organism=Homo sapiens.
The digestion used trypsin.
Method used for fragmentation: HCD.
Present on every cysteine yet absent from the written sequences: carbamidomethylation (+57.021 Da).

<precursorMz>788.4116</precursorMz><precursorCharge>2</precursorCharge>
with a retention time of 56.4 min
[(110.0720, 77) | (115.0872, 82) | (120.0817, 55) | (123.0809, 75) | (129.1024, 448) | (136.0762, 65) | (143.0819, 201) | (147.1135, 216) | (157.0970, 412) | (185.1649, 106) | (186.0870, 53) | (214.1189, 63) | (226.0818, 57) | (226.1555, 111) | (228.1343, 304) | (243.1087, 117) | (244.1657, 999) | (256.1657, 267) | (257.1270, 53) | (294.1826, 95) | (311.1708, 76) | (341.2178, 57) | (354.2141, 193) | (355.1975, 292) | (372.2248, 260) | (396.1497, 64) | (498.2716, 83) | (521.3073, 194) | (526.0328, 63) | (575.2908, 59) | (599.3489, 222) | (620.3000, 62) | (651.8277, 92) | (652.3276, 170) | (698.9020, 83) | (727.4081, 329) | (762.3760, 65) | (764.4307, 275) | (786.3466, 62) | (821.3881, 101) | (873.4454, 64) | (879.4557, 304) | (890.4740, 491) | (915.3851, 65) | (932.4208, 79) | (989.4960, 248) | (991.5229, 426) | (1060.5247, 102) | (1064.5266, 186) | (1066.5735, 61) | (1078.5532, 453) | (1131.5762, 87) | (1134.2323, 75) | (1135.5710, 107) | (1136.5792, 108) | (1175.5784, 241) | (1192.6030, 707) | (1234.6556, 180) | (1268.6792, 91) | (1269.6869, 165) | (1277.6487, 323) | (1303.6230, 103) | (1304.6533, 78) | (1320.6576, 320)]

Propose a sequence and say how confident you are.
(carb)-LVQNSTYQNIQPK [confident]

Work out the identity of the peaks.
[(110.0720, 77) [n/a] | (115.0872, 82) [n/a] | (120.0817, 55) [n/a] | (123.0809, 75) [n/a] | (129.1024, 448) [a1] | (136.0762, 65) [imm. Y] | (143.0819, 201) [n/a] | (147.1135, 216) [y1] | (157.0970, 412) [b1] | (185.1649, 106) [n/a] | (186.0870, 53) [n/a] | (214.1189, 63) [n/a] | (226.0818, 57) [n/a] | (226.1555, 111) [y2-H2O] | (228.1343, 304) [internal-VQ] | (243.1087, 117) [internal-QN] | (244.1657, 999) [y2] | (256.1657, 267) [b2] | (257.1270, 53) [n/a] | (294.1826, 95) [n/a] | (311.1708, 76) [n/a] | (341.2178, 57) [n/a] | (354.2141, 193) [y3-H2O] | (355.1975, 292) [y3-NH3] | (372.2248, 260) [y3] | (396.1497, 64) [n/a] | (498.2716, 83) [b4] | (521.3073, 194) [n/a] | (526.0328, 63) [n/a] | (575.2908, 59) [n/a] | (599.3489, 222) [y5] | (620.3000, 62) [n/a] | (651.8277, 92) [y11-H2O 2+] | (652.3276, 170) [n/a] | (698.9020, 83) [n/a] | (727.4081, 329) [y6] | (762.3760, 65) [n/a] | (764.4307, 275) [n/a] | (786.3466, 62) [n/a] | (821.3881, 101) [n/a] | (873.4454, 64) [y7-NH3] | (879.4557, 304) [n/a] | (890.4740, 491) [y7] | (915.3851, 65) [n/a] | (932.4208, 79) [n/a] | (989.4960, 248) [n/a] | (991.5229, 426) [y8] | (1060.5247, 102) [n/a] | (1064.5266, 186) [n/a] | (1066.5735, 61) [n/a] | (1078.5532, 453) [y9] | (1131.5762, 87) [n/a] | (1134.2323, 75) [n/a] | (1135.5710, 107) [n/a] | (1136.5792, 108) [n/a] | (1175.5784, 241) [y10-NH3] | (1192.6030, 707) [y10] | (1234.6556, 180) [n/a] | (1268.6792, 91) [n/a] | (1269.6869, 165) [n/a] | (1277.6487, 323) [n/a] | (1303.6230, 103) [y11-NH3] | (1304.6533, 78) [n/a] | (1320.6576, 320) [y11]]

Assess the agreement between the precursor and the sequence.
The theoretical m/z is 788.4099, which gives an error of +2.1 ppm.

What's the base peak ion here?
The peak at m/z 244.1657 comes from y2, that is, the last 2 residues (PK), charge 1+.

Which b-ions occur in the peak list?
b1, b2 and b4.

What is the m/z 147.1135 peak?
m/z 147.1135 is identified as y1, representing the last residue (K), charge 1+.